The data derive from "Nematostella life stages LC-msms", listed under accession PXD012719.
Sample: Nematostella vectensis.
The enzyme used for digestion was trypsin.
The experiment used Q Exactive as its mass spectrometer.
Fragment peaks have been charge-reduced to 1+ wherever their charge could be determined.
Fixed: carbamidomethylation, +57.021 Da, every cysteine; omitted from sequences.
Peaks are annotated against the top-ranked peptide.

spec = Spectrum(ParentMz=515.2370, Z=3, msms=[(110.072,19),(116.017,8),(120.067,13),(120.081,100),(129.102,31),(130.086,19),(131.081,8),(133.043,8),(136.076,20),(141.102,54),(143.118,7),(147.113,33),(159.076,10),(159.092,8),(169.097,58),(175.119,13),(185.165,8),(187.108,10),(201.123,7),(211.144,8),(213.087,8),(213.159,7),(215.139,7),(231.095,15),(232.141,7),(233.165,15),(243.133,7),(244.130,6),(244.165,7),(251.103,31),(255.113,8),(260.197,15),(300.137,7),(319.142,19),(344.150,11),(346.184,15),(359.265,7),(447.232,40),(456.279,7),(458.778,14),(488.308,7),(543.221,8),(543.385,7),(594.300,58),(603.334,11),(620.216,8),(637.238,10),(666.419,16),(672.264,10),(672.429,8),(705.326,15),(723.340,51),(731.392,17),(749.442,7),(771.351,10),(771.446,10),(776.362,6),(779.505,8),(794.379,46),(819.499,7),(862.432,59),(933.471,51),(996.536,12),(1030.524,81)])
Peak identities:
mz,ion
175.119,y1 +R
232.141,y2 +G
346.184,y3 +N
447.232,y4 +T
594.300,y5 +F
723.340,y6 +E
794.379,y7 +A
159.076,b2 +AS
637.238,b6
705.326,y6-H2O
776.362,y7-H2O
620.216,b6-NH3
131.081,a2
319.142,FGN internal
120.081,F immonium
133.043,C(cam) immonium
Peptide: ASFGNCLAEFTNGR
Estimated probability: 99%
Modified residues: only the fixed ones
Chemical formula: C65H98N20O22S
Error: +0.4 ppm
Cleavages seen: 9 of 13
Organism: Nematostella vectensis
Stretches of unproven order: A1-S2, F3-C6